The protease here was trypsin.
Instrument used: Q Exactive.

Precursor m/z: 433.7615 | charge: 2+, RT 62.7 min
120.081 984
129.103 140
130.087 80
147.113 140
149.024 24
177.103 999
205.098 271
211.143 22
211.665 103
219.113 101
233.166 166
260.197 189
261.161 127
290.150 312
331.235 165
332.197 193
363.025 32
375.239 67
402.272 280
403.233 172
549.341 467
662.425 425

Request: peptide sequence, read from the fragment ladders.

The 2+ precursor at m/z 433.7615 corresponds to a neutral mass of 865.508 Da.

y ions, from the C-terminus, starting at water plus a proton (19.018):
y1 147.113: +128.095 = K
y2 260.197: +113.084 = L/I
y3 331.235: +71.038 = A
y4 402.272: +71.037 = A
y5 549.341: +147.069 = F
y6 662.425: +113.084 = L/I
From the final y ion to the whole peptide (MH+): 204.09 = tentatively F + G, order unknown

These steps get as far as (204.09 Da)LFAALK, leaving the gaps open. Leu and Ile weigh the same, so both are written L.

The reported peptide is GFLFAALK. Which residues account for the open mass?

The gap of 204.09 is GF, calculated 204.090.
Whole peptide: calculated 865.506 Da, measured 865.508.

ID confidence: firm
Assignments:
| m/z | ion |
|---|---|
| 147.11 | y1 |
| 260.20 | y2 |
| 331.24 | y3 |
| 402.27 | y4 |
| 549.34 | y5 |
| 662.43 | y6 |
| 205.10 | b2 |
| 129.10 | y1-H2O |
| 130.09 | y1-NH3 |
| 177.10 | a2 |
| 219.11 | internal FA |
| 233.17 | internal FL-CO |
| 261.16 | internal FL |
| 290.15 | internal FAA |
| 332.20 | internal LFA |
| 403.23 | internal LFAA |
| 120.08 | imm F |